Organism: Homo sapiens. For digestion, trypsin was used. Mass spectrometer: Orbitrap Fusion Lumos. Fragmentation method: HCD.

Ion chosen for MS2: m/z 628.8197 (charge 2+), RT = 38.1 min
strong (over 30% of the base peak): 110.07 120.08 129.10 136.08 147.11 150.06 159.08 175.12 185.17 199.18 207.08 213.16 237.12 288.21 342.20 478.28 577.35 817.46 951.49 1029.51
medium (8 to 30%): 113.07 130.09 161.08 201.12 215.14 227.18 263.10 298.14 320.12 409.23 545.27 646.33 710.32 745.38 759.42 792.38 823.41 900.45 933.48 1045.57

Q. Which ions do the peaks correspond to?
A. 110.07 imm(H) | 150.06 y1 | 207.08 y2 | 478.28 b4 | 577.35 b5 | 933.48 b9-H2O | 951.49 b9 | 1029.51 y10

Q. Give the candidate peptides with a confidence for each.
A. NLLHVTDTGVGM (99%)

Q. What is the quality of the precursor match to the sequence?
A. Compared with the calculated m/z (628.8188), the error amounts to +1.4 ppm.